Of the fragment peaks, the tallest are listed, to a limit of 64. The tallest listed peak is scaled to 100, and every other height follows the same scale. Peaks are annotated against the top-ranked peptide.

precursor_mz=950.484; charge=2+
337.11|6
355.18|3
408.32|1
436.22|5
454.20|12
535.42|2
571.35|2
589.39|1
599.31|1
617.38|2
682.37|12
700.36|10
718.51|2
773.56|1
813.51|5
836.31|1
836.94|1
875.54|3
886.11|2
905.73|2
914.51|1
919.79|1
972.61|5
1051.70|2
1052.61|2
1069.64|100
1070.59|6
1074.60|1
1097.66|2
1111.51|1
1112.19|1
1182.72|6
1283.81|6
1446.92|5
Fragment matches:
  875.54 y7
  972.61 y8 +P
  1069.64 y9 +P
  1182.72 y10 +I
  1283.81 y11 +T
  1446.92 y12 +Y
  886.11 y15++ +PQV
  355.18 b3 +(fo)-TPQ
  454.20 b4 +V
  617.38 b5 +Y
  718.51 b6 +T
  1051.70 y9-H2O
  337.11 b3-H2O
  436.22 b4-H2O
  700.36 b6-H2O
  813.51 b7-H2O
  1070.59 y9 isotope
Best match: (fo)-TPQVYTIPPPREQMSK (favoured, 70%) / T(fo)PQVYTIPPPREQMSK (outside chance, 20%)
Same sequence; the site is what is uncertain.

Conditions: Species listed for the study: Mus musculus and Rattus norvegicus. Conditions of this sample: material: brain membrane fraction; treatment: affinity purification with anti-NLGN3; method: Orbitrap Elite, CID top10. The sample was digested using trypsin. Fragmentation used: CID. Fragment tolerance: 0.5 m/z.